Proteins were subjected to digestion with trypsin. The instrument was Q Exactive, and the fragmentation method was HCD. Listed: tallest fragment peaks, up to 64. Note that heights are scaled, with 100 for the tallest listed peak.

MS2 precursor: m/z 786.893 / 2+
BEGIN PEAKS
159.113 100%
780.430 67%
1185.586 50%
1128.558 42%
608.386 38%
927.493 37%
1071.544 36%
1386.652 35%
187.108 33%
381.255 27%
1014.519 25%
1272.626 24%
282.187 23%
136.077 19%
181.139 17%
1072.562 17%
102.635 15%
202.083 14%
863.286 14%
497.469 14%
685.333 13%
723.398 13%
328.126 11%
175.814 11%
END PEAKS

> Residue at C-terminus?
Arginine, written R.

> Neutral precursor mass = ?
Result 1571.771 Da; calc: (m/z − 1.00728) × 2.

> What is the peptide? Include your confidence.
* SVGGSGGGSFGDNLVTR[+6.0201] | 99%

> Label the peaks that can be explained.
| m/z | ion |
|---|---|
| 159.11 | a2 |
| 181.14 | y1 |
| 187.11 | b2 |
| 202.08 | internal GGS |
| 282.19 | y2 |
| 381.26 | y3 |
| 608.39 | y5 |
| 685.33 | y15-NH3++ |
| 723.40 | y6 |
| 780.43 | y7 |
| 927.49 | y8 |
| 1014.52 | y9 |
| 1071.54 | y10 |
| 1128.56 | y11 |
| 1185.59 | y12 |
| 1272.63 | y13 |
| 1386.65 | y15 |